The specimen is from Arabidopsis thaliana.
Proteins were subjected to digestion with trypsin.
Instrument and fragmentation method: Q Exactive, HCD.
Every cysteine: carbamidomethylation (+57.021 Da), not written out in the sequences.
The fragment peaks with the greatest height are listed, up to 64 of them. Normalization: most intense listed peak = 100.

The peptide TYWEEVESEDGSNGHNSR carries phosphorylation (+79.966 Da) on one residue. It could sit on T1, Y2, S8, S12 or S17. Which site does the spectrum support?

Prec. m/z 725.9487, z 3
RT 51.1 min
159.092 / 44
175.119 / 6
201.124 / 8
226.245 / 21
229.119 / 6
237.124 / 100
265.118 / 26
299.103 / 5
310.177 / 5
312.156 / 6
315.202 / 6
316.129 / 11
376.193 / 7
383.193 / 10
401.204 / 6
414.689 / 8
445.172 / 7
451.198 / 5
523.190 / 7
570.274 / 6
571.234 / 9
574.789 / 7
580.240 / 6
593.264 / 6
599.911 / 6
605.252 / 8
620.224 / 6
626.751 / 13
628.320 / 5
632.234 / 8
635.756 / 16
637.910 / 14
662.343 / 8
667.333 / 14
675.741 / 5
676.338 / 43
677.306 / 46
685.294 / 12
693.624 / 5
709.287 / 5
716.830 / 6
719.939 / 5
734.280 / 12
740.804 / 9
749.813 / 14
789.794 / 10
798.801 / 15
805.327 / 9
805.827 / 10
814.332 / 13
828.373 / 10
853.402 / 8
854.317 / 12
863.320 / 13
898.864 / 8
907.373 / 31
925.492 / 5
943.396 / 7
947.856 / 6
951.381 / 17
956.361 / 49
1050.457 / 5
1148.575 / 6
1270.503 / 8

Take y8^2+ at 414.689, y8 at 828.373 and y9 at 943.396: this evidence fits S8 and not S12. Putting the modification on S8 matches b2 at 265.118, y14^2+ at 798.801 and y16^2+ at 956.361; putting it on Y2 does not. The site that agrees with b2 at 265.118, y14^2+ at 798.801 and y16^2+ at 956.361 is S8 and not T1. S8 bears the modification, and the peptide is TYWEEVES(+79.97)EDGSNGHNSR.

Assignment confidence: 99%
Assigned peaks:
* 159.092 = immonium W
* 175.119 = y1
* 201.124 = internal-EV-CO
* 229.119 = internal-EV
* 237.124 = a2
* 265.118 = b2
* 316.129 = internal-WE
* 376.193 = y3
* 414.689 = y8^2+
* 445.172 = internal-WEE
* 451.198 = b3
* 570.274 = y5
* 571.234 = y11-H3PO4^2+
* 580.240 = b4
* 620.224 = y11^2+
* 635.756 = y12-H3PO4^2+
* 637.910 = y16^3+
* 675.741 = y12-H2O^2+
* 685.294 = y13-H3PO4^2+
* 709.287 = b5
* 719.939 = prec-H2O^3+
* 734.280 = y13^2+
* 749.813 = y14-H3PO4^2+
* 789.794 = y14-H2O^2+
* 798.801 = y14^2+
* 814.332 = y15-H3PO4^2+
* 828.373 = y8
* 854.317 = y15-H2O^2+
* 863.320 = y15^2+
* 907.373 = y16-H3PO4^2+
* 943.396 = y9
* 947.856 = y16-NH3^2+
* 956.361 = y16^2+
* 1270.503 = y12-H3PO4